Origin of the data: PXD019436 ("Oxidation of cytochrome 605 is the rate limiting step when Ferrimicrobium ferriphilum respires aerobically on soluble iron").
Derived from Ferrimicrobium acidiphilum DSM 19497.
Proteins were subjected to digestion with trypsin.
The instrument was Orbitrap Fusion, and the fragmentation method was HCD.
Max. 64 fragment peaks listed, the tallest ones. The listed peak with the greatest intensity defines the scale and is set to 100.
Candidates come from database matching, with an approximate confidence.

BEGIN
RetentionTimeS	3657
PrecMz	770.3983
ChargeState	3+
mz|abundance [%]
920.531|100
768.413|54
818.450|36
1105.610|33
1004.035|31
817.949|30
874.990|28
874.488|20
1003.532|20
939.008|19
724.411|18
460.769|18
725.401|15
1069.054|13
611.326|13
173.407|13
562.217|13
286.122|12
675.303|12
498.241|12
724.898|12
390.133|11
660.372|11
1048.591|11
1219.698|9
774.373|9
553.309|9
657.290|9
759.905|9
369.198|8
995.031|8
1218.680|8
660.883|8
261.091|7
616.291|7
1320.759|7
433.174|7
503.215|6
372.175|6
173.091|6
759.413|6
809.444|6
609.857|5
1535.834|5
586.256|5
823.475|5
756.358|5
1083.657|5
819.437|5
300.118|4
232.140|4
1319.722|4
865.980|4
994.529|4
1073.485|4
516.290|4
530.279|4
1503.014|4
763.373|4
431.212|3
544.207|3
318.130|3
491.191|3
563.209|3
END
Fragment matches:
232.14: y2 +GR
369.20: y3 +H
498.24: y4 +E
611.33: y5 +L
724.41: y6 +L
823.48: y7 +V
920.53: y8 +P
460.77: y8^2+
1048.59: y9 +Q
1105.61: y10 +G
553.31: y10^2+
1218.68: y11 +L
609.86: y11^2+
660.37: y12^2+ +T
724.90: y13^2+ +E
1535.83: y14 +S
768.41: y14^2+
817.95: y15^2+ +V
874.49: y16^2+ +L
939.01: y17^2+ +E
1003.53: y18^2+ +E
1069.05: y19^2+ +M
173.09: b2 +AT
433.17: b4 +ME
562.22: b5 +E
675.30: b6 +L
774.37: b7 +V
516.29: y9-17^2+
759.41: y14-18^2+
759.91: y14-17^2+
809.44: y15-17^2+
865.98: y16-17^2+
994.53: y18-18^2+
995.03: y18-17^2+
286.12: b3-18
544.21: b5-18
657.29: b6-18
756.36: b7-18
1073.49: b10-18
261.09: ME internal
300.12: SET-18 internal
318.13: SET internal
372.18: EEL internal
390.13: MEE internal
431.21: SETL internal
503.22: MEEL internal
725.40: y13^2+ M+1
818.45: y15^2+ M+1
874.99: y16^2+ M+1
1004.04: y18^2+ M+1
Match: ATMEELVSETLGQPVLLEHGR (99%)
Chemical formula: C99H165N27O34S | Precursor mass error: -0.1 ppm | Share of listed intensity explained: 90% | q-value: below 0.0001 | Protein match: Lysine--tRNA ligase (lysS, A0A0D8FV51) | Species: Ferrimicrobium acidiphilum